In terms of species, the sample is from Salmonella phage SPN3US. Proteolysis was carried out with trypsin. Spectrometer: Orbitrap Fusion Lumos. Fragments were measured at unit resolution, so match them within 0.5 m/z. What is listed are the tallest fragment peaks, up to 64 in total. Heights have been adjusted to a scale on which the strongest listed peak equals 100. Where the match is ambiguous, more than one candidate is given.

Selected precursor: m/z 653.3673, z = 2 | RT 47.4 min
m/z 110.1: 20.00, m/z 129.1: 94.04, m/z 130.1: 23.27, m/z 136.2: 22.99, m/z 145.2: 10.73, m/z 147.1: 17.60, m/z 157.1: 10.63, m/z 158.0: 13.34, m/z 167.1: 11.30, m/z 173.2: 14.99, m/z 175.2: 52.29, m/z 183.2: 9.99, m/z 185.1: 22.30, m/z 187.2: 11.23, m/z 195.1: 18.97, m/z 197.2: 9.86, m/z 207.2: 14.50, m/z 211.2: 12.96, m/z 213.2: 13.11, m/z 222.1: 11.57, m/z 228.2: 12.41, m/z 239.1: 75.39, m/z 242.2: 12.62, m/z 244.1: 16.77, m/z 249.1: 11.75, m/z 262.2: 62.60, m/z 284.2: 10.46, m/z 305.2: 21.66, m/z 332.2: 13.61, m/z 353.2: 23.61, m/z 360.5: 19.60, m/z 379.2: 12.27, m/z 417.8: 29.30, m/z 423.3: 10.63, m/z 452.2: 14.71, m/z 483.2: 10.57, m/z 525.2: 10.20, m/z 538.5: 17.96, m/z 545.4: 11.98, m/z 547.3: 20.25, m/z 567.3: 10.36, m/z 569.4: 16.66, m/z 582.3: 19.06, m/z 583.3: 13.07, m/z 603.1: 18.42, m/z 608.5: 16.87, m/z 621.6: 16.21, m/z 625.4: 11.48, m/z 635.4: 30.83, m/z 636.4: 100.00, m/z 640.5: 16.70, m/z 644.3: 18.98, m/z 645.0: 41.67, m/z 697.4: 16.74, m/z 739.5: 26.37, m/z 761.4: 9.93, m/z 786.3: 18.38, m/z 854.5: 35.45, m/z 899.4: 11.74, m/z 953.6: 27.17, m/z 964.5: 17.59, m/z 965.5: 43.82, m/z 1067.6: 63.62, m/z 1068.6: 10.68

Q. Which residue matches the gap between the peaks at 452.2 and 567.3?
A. The residue mass of aspartate (D) is 115.0, which matches the gap of 115.1.

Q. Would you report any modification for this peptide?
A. No modification to report.

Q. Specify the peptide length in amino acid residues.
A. The peptide has 12 residues.

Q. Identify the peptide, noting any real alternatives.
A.
1) THNVDVAPLIAR | 0.99

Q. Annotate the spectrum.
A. imm. H = 110.1, y1-H2O = 157.1, y1 = 175.2, y2-H2O = 228.2, b2 = 239.1, b3 = 353.2, b4 = 452.2, b5 = 567.3, y5 = 569.4, y11++ = 603.1, y6 = 640.5, p-H2O++ = 644.3, y7 = 739.5, y8 = 854.5, y9 = 953.6, y10 = 1067.6, y10 iso1 = 1068.6

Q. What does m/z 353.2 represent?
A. At m/z 353.2: b3, corresponding to the first 3 residues (THN), charge 1+.

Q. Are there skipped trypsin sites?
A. No.

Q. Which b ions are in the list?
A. b2, b3, b4 and b5.